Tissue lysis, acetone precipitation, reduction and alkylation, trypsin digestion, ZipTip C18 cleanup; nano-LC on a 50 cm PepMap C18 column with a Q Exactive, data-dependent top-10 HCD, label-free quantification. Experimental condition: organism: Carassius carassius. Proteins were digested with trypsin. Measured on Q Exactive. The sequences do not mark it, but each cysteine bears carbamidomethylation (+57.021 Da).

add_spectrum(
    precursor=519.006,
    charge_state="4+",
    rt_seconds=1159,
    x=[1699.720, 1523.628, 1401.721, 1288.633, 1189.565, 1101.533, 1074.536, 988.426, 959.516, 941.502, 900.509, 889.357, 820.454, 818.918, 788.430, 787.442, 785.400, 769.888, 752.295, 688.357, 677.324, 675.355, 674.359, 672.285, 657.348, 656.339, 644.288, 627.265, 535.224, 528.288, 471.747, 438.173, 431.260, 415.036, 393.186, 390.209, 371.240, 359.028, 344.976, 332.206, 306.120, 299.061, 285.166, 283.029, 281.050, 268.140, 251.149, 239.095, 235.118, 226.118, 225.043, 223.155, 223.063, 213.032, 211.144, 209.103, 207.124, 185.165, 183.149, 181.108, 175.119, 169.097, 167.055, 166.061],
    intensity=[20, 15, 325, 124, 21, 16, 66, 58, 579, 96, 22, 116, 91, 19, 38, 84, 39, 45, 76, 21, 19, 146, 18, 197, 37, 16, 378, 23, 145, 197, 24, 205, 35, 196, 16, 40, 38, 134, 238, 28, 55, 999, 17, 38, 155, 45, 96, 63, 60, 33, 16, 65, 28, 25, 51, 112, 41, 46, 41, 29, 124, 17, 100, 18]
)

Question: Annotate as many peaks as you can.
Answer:
y1 175.12
y4 528.29
y5 675.36
y7 959.52
y8 1074.54
y9 1189.57
y10 1288.63
y11 1401.72
y12 2+ 769.89
b2 209.10
b4 438.17
b5 535.22
b6 672.29
b7 2+ 393.19
y2-H2O 285.17
y7-NH3 2+ 471.75
b3-H2O 306.12
a2 181.11
a6 644.29
internal-PHLVDD 677.32

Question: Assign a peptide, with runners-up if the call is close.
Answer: HADNPHLVDDQRFPQQR [confident, 99%]

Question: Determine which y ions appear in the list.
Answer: y1, y4, y5, y7, y8, y9, y10, y11 and y12.

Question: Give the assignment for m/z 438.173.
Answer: The annotation at m/z 438.173 is b4, which stands for the first 4 residues (HADN), charge 1+.

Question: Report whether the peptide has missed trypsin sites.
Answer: The count is 1, after R12.

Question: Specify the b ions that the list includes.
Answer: b2, b4, b5, b6 and b7.